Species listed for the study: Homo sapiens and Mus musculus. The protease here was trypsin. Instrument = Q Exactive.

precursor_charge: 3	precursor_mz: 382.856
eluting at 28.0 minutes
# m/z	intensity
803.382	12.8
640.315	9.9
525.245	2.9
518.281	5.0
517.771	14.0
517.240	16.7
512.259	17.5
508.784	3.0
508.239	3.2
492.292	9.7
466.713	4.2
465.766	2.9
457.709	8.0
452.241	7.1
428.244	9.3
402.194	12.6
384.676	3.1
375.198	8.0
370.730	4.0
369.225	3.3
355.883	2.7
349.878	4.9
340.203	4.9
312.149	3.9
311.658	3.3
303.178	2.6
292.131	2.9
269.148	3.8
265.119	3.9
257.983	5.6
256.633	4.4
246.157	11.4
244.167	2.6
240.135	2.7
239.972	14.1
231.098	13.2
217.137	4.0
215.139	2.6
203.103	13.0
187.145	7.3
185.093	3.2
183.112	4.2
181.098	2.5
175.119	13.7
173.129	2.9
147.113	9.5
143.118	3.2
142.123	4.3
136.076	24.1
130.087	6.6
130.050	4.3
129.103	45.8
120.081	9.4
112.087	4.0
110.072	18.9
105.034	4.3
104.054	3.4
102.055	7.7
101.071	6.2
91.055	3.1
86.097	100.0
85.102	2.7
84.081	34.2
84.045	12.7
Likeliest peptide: ITEYQHEAR 99%
Formula: C49H75N15O17 | Calculated mass: 1145.5465 Da | Intensity explained: 57% | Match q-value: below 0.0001 | Stretches of unproven order: none
Peaks accounted for: 175.12 = y_1, 246.16 = y_2, 375.20 = y_3, 512.26 = y_4, 256.63 = y_4²⁺, 640.32 = y_5, 803.38 = y_6, 402.19 = y_6²⁺, 466.71 = y_7²⁺, 517.24 = y_8²⁺, 215.14 = b_2, 311.66 = y_5-H2O²⁺, 312.15 = y_5-NH3²⁺, 457.71 = y_7-H2O²⁺, 508.24 = y_8-H2O²⁺, 187.15 = a_2, 203.10 = int. TE-CO, 231.10 = int. TE, 292.13 = int. YQ, 84.05 = imm. E-H2O, 86.10 = imm. L/I, 101.07 = imm. Q, 102.06 = imm. E, 110.07 = imm. H, 112.09 = imm. R-NH3, 136.08 = imm. Y